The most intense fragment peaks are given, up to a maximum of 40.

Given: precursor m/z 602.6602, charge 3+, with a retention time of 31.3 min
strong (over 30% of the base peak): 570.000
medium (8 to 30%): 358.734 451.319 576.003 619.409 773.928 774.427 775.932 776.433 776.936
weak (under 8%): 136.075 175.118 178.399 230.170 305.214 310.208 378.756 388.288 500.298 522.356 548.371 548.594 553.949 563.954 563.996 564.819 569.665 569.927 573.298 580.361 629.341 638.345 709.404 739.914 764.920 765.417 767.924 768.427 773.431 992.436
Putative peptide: [TMTpro]-RLLS[Phospho]NEEEK[TMTpro] 0.99
Modifications: a TMTpro tag on the N-terminus, phosphorylation on S4 and a TMTpro tag on K9; Formula: C62[13C]14H131N16[15N]4O27P; Theoretical neutral mass: 1804.9581 Da; Precursor mass error: +0.4 ppm; Precursor neutral mass: 1804.959 Da
Interpreted peaks:
mz,ion
305.214,whole tag
378.756,b4-H3PO4^2+
451.319,y1
500.298,b6-H3PO4^2+
564.819,b7-H3PO4^2+
570.000,parent-H3PO4^3+
580.361,y2
629.341,b8-H3PO4^2+
709.404,y3

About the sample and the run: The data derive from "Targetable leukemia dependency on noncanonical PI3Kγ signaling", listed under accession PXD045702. Sample: Homo sapiens. The sample: extract: phosphopeptide enrichment (Fe-NTA). Digestion was done with trypsin. How were the spectra acquired? On Orbitrap Fusion Lumos, using HCD.